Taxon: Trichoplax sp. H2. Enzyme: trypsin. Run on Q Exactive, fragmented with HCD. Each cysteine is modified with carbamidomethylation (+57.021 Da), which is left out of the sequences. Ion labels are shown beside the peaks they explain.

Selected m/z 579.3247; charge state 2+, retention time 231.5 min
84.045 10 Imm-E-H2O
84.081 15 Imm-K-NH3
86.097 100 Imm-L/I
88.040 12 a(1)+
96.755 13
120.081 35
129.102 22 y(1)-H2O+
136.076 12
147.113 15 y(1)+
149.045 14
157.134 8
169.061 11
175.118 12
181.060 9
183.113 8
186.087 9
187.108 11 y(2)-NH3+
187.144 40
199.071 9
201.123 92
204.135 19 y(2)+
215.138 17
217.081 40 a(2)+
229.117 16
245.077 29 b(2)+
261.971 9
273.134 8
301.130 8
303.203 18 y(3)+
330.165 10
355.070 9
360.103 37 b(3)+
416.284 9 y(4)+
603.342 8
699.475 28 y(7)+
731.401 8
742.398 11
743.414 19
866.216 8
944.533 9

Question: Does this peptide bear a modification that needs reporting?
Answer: The answer is no.

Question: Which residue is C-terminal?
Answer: Lysine, symbol K.

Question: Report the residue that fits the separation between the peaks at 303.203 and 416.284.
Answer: For a gap of 113.081, the match is leucine or isoleucine (L/I), with residue mass 113.084.

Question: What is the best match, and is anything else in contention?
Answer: {"DEDVGLIIVGK": "99%"}